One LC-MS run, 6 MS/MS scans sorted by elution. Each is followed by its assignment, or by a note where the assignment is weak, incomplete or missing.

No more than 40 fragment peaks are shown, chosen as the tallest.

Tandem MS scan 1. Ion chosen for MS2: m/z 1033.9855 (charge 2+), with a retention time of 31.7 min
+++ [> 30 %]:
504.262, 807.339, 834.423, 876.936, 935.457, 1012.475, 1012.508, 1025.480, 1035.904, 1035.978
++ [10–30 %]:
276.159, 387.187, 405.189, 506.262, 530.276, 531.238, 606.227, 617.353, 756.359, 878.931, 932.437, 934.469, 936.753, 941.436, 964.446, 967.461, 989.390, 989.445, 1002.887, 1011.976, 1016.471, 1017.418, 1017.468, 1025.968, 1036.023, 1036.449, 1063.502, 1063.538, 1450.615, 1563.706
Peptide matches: unknown

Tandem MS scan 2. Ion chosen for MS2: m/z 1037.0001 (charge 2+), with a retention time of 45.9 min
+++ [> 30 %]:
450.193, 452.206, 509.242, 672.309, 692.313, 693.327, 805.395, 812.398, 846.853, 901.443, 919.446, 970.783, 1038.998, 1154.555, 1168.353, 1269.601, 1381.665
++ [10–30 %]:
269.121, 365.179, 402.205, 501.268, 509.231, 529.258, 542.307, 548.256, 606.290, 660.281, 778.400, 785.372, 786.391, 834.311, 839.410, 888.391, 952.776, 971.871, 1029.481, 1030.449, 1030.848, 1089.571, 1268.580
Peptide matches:
#1 YSQAIELNPSNAIYYGNR | very likely
Share of listed intensity explained: 46%
Termini: one end was not made by the enzyme
Explained peaks: b4 450.193 | y4 509.242 | y9++ 529.258 | y5 672.309 | b6 692.313 | y6 785.372 | b7 805.395 | y14++ 812.398 | y7-NH3 839.410 | b8-H2O 901.443 | b8 919.446 | y10 1154.555 | y11 1268.580 | y12 1381.665

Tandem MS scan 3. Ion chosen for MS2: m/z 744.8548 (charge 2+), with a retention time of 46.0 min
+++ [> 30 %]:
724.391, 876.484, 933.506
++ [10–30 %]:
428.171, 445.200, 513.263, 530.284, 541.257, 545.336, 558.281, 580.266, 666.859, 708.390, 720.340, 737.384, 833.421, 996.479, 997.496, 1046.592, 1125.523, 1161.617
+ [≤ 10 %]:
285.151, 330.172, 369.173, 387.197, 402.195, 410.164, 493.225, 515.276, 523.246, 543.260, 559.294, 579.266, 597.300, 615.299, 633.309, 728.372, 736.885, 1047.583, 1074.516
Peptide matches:
#1 YTVEYLSNMVGGR | very likely
Share of listed intensity explained: 12%
Termini: one end was not made by the enzyme
Explained peaks: b4 493.225 | y6 633.309 | y7 720.340 | y8 833.421 | y9 996.479 | y10 1125.523

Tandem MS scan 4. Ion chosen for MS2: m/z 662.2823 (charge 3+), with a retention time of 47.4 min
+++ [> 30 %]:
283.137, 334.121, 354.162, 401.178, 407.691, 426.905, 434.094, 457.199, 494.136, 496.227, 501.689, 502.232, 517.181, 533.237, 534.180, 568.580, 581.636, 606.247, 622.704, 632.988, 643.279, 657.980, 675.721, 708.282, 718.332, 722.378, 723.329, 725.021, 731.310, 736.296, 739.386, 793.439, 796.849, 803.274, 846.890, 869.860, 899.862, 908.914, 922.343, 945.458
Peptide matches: unknown

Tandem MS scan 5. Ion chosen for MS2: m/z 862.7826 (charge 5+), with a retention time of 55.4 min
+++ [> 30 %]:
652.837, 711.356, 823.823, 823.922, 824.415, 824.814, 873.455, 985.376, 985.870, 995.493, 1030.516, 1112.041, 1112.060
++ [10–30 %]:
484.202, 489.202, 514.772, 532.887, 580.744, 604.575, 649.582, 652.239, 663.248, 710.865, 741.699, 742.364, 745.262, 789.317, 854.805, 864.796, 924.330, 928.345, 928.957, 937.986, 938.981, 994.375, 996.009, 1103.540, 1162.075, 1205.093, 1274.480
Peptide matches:
#1 VGDTEGEYHTASSENC[Carbamidomethyl]YSVYADQVNIDYLMNRPQNLR at M+1 | very likely
Share of listed intensity explained: 42%
Explained peaks: b5-H2O 484.202 | y8++ 514.772 | b11++ 580.744 | y18+++ 741.699 | b15++ 789.317 | y13++ 823.922 | y14++ 873.455 | b18-H2O++ 985.376 | b18-NH3++ 985.870 | b18++ 994.375 | y17++ 1030.516 | y18-NH3++ 1103.540 | y18++ 1112.041 | y20++ 1205.093

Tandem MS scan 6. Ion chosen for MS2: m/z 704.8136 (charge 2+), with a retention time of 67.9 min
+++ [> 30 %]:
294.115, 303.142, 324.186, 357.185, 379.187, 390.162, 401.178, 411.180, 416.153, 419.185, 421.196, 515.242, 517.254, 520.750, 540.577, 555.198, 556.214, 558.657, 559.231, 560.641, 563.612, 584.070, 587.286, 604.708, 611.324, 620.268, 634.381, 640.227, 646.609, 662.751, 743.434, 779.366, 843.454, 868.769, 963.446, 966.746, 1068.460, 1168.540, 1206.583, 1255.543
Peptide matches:
#1 GPEYLTQMWHF | toss-up
Explained peaks: y2 303.142 | y4 620.268

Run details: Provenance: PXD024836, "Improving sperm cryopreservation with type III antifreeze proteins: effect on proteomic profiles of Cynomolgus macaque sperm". Protease for the digest: trypsin. The peptides were measured on timsTOF Pro.